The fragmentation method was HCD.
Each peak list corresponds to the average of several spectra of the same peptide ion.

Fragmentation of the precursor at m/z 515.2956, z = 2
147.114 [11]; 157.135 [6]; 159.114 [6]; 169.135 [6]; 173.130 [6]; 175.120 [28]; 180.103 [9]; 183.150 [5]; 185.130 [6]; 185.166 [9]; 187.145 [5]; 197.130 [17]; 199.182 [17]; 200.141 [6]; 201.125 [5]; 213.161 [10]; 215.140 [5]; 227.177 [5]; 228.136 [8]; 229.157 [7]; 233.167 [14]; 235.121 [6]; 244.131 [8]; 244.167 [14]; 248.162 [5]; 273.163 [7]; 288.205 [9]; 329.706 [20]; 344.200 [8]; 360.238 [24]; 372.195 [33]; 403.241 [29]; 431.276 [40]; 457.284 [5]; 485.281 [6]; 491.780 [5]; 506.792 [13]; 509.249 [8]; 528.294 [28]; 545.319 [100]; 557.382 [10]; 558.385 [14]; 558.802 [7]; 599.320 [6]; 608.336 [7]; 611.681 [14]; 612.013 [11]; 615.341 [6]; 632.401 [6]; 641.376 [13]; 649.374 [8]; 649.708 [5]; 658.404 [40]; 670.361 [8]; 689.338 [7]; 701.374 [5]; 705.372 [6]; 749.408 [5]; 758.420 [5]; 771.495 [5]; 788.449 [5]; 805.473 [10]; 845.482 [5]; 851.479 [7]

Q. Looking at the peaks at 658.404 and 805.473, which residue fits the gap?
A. They sit 147.069 apart, and that matches phenylalanine (F) (residue mass 147.068).

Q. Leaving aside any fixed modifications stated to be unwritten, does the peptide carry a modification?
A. Yes. To report: cyclisation to pyroglutamate on Q1.

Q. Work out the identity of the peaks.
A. 175.120 -> y1 | 197.130 -> a2 | 200.141 -> internal LN-CO | 228.136 -> internal LN | 273.163 -> y5²⁺ | 329.706 -> y6²⁺ | 344.200 -> a3 | 360.238 -> y3 | 372.195 -> b3 | 403.241 -> y7²⁺ | 431.276 -> y4 | 457.284 -> a4 | 485.281 -> b4 | 528.294 -> y5-NH3 | 545.319 -> y5 | 599.320 -> b5 | 641.376 -> y6-NH3 | 658.404 -> y6 | 670.361 -> b6 | 788.449 -> y7-NH3 | 805.473 -> y7

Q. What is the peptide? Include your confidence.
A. Q[-17.0265]LFLNAGKR
Assignment confidence: very strong

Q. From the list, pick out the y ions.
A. y1, y3, y4, y5, y6 and y7.

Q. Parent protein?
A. Dihydroxy-acid dehydratase (ilvD, P05791), residues 230 to 238.

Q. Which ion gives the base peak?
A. For m/z 545.319, the assignment is y5: the last 5 residues (NAGKR), charge 1+.

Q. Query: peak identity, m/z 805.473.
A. At m/z 805.473: y7, corresponding to the last 7 residues (FLNAGKR), charge 1+.